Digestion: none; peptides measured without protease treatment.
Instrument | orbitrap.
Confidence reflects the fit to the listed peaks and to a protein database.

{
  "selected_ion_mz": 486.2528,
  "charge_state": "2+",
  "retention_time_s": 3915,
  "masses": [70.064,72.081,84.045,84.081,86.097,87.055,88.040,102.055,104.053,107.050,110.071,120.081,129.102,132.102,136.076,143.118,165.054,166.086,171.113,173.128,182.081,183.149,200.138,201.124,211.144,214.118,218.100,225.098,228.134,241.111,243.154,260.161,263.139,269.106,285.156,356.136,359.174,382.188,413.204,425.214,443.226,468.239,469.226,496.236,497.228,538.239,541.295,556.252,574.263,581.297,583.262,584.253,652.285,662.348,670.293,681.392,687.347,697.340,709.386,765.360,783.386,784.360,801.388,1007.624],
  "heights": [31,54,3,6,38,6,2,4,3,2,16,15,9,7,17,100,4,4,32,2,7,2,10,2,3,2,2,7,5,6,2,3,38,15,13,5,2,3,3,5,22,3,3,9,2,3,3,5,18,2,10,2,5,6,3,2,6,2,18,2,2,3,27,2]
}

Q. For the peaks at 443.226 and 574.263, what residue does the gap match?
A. The difference is 131.037, which corresponds to methionine (M), residue mass 131.040.

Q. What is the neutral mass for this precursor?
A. 970.491 Da; that is (m/z − 1.00728) times 2.

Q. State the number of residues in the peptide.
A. 9 amino acid residues.

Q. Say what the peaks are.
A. 132.102 is y1 +L, 443.226 is y4 +HSS, 574.263 is y5 +M, 687.347 is y6 +I, 801.388 is y7 +N, 171.113 is b2 +AV, 285.156 is b3 +N, 201.124 is y2-H2O, 425.214 is y4-H2O, 556.252 is y5-H2O, 783.386 is y7-H2O, 784.360 is y7-NH3, 143.118 is a2, 200.138 is int. NI-CO, 214.118 is int. VN, 225.098 is int. HS, 228.134 is int. NI, 241.111 is int. MH-CO, 269.106 is int. MH, 356.136 is int. MHS, 359.174 is int. NIM, 382.188 is int. IMH, 496.236 is int. NIMH, 72.081 is immonium V, 86.097 is immonium L/I, 87.055 is immonium N, 104.053 is immonium M, 110.071 is immonium H

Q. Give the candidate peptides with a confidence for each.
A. AVNIMHSSL
Probability: 99%

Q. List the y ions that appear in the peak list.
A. y1, y4, y5, y6 and y7.